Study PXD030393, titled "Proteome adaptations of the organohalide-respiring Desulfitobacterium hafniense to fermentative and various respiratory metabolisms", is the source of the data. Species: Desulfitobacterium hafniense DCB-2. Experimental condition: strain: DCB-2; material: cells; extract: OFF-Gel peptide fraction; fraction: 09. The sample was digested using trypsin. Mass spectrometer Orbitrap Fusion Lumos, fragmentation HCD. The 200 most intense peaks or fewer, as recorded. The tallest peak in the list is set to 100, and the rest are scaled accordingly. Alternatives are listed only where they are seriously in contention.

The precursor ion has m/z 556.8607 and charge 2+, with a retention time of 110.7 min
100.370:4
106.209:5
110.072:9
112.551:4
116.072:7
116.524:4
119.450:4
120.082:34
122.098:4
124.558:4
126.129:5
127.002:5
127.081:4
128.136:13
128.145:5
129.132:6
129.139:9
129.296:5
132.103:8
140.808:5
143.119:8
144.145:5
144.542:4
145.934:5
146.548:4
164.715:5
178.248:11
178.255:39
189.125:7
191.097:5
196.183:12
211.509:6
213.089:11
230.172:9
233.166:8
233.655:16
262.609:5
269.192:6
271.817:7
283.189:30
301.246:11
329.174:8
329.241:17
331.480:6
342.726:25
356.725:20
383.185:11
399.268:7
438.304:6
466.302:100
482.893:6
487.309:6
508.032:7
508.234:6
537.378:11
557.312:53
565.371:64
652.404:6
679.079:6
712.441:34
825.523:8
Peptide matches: {"[TMT6plex]-VHVFLVGL": 0.99}
Chemical formula: C52[13C]4H90N11[15N]O11
Intensity explained: 49%
Bonds covered: 7 of 7
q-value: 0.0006
Source protein: 4Fe-4S ferredoxin-type domain-containing protein (Dhaf_3083, B8G045)
Precursor neutral mass: 1111.707 Da
Cleavage: one end was not made by the enzyme
Assigned peaks:
mz,ion
110.072,H immonium
120.082,F immonium
126.129,reporter ion
128.136,reporter ion
129.132,reporter ion
129.139,reporter ion
132.103,y1
189.125,y2
230.172,cleaved tag
301.246,a1
329.241,b1
356.725,b4²⁺
438.304,a2
466.302,b2
537.378,a3
565.371,b3
712.441,b4
825.523,b5